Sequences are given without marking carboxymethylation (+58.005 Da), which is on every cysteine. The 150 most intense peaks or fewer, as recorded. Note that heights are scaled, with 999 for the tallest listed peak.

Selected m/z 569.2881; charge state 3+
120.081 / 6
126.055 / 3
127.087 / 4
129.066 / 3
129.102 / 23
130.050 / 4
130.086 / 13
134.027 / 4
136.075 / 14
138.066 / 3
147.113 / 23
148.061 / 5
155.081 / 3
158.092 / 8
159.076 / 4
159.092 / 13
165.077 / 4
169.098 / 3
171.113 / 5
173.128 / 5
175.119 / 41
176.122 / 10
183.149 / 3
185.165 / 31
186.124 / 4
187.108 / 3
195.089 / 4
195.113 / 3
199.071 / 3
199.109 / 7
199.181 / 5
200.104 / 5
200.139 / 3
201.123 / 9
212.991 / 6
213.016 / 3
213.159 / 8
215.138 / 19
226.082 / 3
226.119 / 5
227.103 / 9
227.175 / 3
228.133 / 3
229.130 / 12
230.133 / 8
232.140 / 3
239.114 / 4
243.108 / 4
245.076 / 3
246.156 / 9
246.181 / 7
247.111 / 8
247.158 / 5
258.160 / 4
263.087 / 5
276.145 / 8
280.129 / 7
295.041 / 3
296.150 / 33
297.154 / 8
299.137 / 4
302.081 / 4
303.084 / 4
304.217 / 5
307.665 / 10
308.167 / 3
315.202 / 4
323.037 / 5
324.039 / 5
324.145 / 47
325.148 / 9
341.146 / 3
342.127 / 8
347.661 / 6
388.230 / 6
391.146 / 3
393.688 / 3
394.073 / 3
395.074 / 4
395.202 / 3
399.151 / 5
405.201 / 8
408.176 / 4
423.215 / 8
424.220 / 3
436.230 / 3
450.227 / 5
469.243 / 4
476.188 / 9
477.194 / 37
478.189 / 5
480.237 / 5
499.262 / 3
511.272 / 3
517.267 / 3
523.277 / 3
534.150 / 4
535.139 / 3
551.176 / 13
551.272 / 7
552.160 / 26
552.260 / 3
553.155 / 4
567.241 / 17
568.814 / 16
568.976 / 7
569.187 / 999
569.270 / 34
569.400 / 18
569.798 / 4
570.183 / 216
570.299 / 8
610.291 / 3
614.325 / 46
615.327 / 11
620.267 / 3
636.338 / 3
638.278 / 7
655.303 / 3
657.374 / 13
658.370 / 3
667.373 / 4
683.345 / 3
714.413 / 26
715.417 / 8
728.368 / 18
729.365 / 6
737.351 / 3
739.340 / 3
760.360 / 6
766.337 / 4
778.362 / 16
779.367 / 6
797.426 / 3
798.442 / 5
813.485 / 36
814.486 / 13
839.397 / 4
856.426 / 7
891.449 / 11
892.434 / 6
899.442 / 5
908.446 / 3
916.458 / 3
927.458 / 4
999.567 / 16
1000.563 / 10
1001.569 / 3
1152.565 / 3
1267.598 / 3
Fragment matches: 175.119: y1, 388.230: y3, 517.267: y4, 614.325: y5, 307.665: y5 2+, 728.368: y6, 856.426: y7, 927.458: y8, 1152.565: y11, 1267.598: y12, 213.159: b2, 158.092: y1-NH3, 499.262: y4-H2O, 839.397: y7-NH3, 185.165: a2, 176.122: y1 M+1, 308.167: y5 2+ M+1, 615.327: y5 M+1, 729.365: y6 M+1
Peptide candidates:
#1 VIPEDGPAAQNPENVR (confidence 90%)
Modifications: none
Elemental formula: C72H116N22O26
Calculated mass: 1704.8431 Da
Mass error: -0.4 ppm
Cleavages seen: 10 of 15
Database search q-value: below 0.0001
Protein: 2-oxoglutarate dehydrogenase complex component E1 (OGDH, A0A8I3WUL6)
Taxon: Callithrix jacchus

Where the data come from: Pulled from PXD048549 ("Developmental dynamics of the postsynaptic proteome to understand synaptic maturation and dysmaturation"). Species in the dataset: Callithrix jacchus and Mus musculus. Experimental condition: health: normal; time: adult; extract: postsynaptic density fraction. The protease used was trypsin. MS2 spectra: HCD, acquired on Q Exactive HF-X.